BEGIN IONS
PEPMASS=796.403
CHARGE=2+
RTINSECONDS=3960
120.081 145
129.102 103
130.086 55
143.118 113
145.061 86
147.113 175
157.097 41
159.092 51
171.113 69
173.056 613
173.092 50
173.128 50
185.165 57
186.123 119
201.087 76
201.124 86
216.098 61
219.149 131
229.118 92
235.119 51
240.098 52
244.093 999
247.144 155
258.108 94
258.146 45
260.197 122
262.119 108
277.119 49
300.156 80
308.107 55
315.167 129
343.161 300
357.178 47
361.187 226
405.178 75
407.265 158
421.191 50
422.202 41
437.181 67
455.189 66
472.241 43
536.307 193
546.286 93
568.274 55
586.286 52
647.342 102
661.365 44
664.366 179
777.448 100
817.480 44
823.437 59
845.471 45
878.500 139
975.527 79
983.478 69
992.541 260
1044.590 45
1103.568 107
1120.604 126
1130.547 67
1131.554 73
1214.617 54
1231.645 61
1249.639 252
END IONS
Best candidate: [Carbamyl]-EAVEQNTLQEFLK
Assignment confidence: 99%
Mods: carbamylation on the N-terminus; Theoretical neutral mass: 1590.7890 Da; Species: Homo sapiens; Observed mass: 1590.791 Da; Order not fixed by the main ion series: none
What each peak is: 244.093 -> b2; 173.056 -> b1; 343.161 -> b3; 992.541 -> y8; 1249.639 -> y10; 536.307 -> y4; 664.366 -> y5; 147.113 -> y1; 407.265 -> y3; 120.081 -> immonium F; 878.500 -> y7; 315.167 -> a3; 1120.604 -> y9; 260.197 -> y2; 143.118 -> internal AV-CO; 1103.568 -> y9-NH3; 129.102 -> y1-H2O; 647.342 -> y5-NH3; 777.448 -> y6; 258.108 -> internal EQ; 229.118 -> internal VE; 201.124 -> internal VE-CO; 145.061 -> a1; 300.156 -> internal AVE; 405.178 -> internal QEF; 171.113 -> internal AV; 216.098 -> a2; 130.086 -> y1-NH3; 240.098 -> internal EQ-H2O; 277.119 -> internal EF; 357.178 -> internal VEQ; 472.241 -> internal TLQE

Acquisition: Biological source: Homo sapiens. Sample conditions: clinical group: histologically normal; time: adult; material: monocytes; extract: basic reversed-phase peptide fractionation; method: basic reversed-phase fractionation, LTQ Orbitrap Elite; fraction: 06. MS2 fragmentation method: HCD.